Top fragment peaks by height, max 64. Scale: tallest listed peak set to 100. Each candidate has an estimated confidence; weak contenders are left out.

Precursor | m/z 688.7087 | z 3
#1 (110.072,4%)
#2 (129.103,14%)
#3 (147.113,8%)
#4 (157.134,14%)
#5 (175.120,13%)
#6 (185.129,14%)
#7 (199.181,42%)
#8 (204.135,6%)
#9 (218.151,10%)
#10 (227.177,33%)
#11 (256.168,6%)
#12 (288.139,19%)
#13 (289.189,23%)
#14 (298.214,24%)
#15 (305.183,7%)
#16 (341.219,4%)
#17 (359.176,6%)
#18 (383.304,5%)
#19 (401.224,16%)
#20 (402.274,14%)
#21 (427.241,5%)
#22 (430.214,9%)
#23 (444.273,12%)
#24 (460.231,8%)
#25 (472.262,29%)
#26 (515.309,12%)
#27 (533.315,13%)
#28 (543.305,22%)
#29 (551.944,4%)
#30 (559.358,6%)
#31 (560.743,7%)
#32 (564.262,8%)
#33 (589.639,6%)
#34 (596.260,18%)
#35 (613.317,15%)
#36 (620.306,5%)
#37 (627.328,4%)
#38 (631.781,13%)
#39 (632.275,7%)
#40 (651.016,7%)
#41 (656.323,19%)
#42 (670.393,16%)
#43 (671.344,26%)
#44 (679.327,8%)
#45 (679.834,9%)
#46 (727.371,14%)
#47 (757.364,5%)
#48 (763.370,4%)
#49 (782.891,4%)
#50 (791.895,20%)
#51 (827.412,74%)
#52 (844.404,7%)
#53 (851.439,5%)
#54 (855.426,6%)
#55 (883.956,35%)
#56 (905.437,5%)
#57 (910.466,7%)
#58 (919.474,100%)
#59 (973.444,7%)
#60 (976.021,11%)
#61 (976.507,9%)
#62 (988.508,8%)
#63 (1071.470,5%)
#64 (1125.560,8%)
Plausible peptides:
#1 LLAIAEAEKHHEQRYQK (0.99)
Modified residues: none; Elemental formula: C91H146N28O27; Calculated monoisotopic mass: 2063.0912 Da; Bond coverage: 11 of 16; From protein: Rubrerythrin (MMP0633, Q6LZJ4); Location: 123-139; Taxon: Methanococcus maripaludis
Fragment ions: y15²⁺ at 919.474; y13²⁺ at 827.412; a2 at 199.181; y14²⁺ at 883.956; b2 at 227.177; b3 at 298.214; y12²⁺ at 791.895; y15³⁺ at 613.317; LA internal at 185.129; y1-H2O at 129.103; LA-CO internal at 157.134; y11²⁺ at 727.371; y16²⁺ at 976.021; y8 at 1125.560; y1 at 147.113; y7 at 988.508; y16³⁺ at 651.016; y15-H2O²⁺ at 910.466; y14³⁺ at 589.639; AIA internal at 256.168; y6 at 851.439; imm. H at 110.072; y9²⁺ at 627.328; y12-H2O²⁺ at 782.891

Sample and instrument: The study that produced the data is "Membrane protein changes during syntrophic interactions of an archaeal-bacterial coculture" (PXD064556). The study covers Nitratidesulfovibrio vulgaris str. Hildenborough and Methanococcus maripaludis S2. Conditions of this sample: material: whole cells; medium: CCMA medium, anaerobic, 37 °C; time: stationary phase. Cleavage enzyme: trypsin. Mass spectrometer: Orbitrap Exploris 480. Fragmentation method: HCD.